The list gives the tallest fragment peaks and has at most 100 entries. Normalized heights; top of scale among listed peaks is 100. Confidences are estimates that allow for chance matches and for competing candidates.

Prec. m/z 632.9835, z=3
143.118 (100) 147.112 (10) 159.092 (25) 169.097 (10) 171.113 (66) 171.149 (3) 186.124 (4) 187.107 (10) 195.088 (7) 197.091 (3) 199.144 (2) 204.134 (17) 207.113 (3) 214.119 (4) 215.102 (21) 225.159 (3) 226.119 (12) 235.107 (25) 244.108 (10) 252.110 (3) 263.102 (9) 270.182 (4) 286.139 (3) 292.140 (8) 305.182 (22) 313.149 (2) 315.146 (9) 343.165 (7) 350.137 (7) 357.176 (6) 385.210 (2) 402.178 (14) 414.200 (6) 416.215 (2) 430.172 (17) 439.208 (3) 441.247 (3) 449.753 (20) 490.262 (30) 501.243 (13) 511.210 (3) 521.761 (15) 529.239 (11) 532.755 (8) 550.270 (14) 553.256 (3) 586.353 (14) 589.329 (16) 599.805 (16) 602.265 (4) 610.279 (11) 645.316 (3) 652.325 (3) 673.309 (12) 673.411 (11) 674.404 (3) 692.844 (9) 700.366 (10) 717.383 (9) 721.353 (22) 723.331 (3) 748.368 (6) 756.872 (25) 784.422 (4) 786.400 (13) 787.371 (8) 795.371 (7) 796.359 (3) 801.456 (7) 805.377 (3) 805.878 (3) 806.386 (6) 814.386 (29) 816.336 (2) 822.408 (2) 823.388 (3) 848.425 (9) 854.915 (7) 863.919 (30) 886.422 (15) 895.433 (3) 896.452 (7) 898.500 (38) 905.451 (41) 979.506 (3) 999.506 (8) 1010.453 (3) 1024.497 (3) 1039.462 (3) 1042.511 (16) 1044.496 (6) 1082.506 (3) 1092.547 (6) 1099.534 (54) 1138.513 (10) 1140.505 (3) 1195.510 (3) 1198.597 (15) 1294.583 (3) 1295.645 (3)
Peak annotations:
147.112 → y1+ +K
204.134 → y2+ +G
305.182 → y3+ +T
490.262 → y5+ +GQ
589.329 → y6+ +V
717.383 → y7+ +Q
848.425 → y8+ +M
905.451 → y9+ +G
1042.511 → y10+ +H
521.761 → y10++
1099.534 → y11+ +G
550.270 → y11++
1198.597 → y12+ +V
599.805 → y12++
692.844 → y13++ +W
721.353 → y14++ +G
756.872 → y15++ +A
814.386 → y16++ +D
863.919 → y17++ +V
171.113 → b2+ +AV
270.182 → b3+ +V
385.210 → b4+ +D
186.124 → y2-H2O+
187.107 → y2-NH3+
416.215 → y4-NH3+
700.366 → y7-NH3+
1024.497 → y10-H2O+
1082.506 → y11-NH3+
748.368 → y15-NH3++
805.377 → y16-H2O++
805.878 → y16-NH3++
854.915 → y17-H2O++
143.118 → a2+
171.149 → internal VV-CO
195.088 → internal GH
199.144 → internal VV
215.102 → internal VD
244.108 → internal GW
252.110 → internal GHG
286.139 → internal VDA
315.146 → internal AGW
430.172 → internal DAGW
159.092 → immonium W
806.386 → y16-NH3++ M+1
Sequence: AVVDAGWVGHGMQVGQTGK
Probability correct: 99%
Modified residues: none | Calculated mass: 1895.9312 Da | Precursor mass error: -1.3 ppm | Residues whose order the peaks leave open: A1-V2, G15-Q16
Probably mixed in: VNPGHFYALPQSPQTLK, 3+, precursor 633.00. Ions: b2+ 214.119, y5+ 586.353, b8+ 886.422, y8+ 898.500, b9+ 999.506

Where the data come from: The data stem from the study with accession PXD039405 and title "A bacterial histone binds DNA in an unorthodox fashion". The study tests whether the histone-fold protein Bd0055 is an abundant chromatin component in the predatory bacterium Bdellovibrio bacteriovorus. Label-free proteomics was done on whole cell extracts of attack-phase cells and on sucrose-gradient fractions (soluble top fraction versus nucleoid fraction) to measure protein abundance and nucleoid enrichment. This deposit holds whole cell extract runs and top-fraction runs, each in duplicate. Recorded for this sample: organism: Bdellovibrio bacteriovorus; material: cells; extract: whole cell extract; method: Q Exactive, HCD, 120 min gradient. Protease for the digest: trypsin. Precursor fragmentation: HCD.